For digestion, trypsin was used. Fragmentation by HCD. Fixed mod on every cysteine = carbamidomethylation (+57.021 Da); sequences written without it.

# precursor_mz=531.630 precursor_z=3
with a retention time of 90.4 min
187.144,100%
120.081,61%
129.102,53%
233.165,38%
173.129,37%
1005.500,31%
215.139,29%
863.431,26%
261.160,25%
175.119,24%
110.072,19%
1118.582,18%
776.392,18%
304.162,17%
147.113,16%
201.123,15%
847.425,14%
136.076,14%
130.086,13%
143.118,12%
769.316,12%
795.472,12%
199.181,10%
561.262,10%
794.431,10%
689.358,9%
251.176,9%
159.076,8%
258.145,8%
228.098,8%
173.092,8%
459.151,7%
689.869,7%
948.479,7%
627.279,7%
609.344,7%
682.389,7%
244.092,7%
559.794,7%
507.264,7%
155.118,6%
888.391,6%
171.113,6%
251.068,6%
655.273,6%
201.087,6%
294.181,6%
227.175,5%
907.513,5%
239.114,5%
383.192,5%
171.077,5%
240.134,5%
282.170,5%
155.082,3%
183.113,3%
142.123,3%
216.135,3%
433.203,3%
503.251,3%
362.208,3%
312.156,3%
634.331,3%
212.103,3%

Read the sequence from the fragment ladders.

The precursor has m/z 531.630 and charge 3+, which gives a neutral mass of 1591.868 Da.

y series read C-terminus first; origin at water plus a proton (19.018):
y1 175.119: +156.101 = R
y2 304.162: +129.043 = E
y3 433.203: +129.041 = E
y4 561.262: +128.059 = Q
y5 689.358: +128.096 = K
y6 776.392: +87.034 = S
y7 847.425: +71.033 = A
y8 948.479: +101.054 = T
y9 1005.500: +57.021 = G
y10 1118.582: +113.082 = L/I
Going from the last y ion to the whole peptide (MH+): 474.29 = an unresolved gap

The b series goes from the N-terminus, and its starting value is a proton (1.007):
b2 215.139: +214.132 = possibly L/I + T
b3 362.208: +147.069 = F

The complement of y 1118.582 lies 113.09 from b 362.208: L/I

That gives {214.132}FLLGTASKQEER; these steps do not settle the rest. Read L as L or I.

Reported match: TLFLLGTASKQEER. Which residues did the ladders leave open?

- TL: calculated 214.132, observed 214.132
Peptide mass: 1591.857 Da (calculated).

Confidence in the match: 90%
Labelled peaks: 120.081: imm(F); 143.118: int LG-CO; 155.082: int TA-H2O; 159.076: int GT; 171.113: int LG; 173.092: int TA; 175.119: y1; 187.144: a2; 199.181: int LL-CO; 215.139: b2; 216.135: int SK; 227.175: int LL; 233.165: int LF-CO; 261.160: int LF; 304.162: y2; 362.208: b3; 433.203: y3; 503.251: y9++; 559.794: y10++; 561.262: y4; 689.358: y5; 689.869: y12++; 776.392: y6; 847.425: y7; 948.479: y8; 1005.500: y9; 1118.582: y10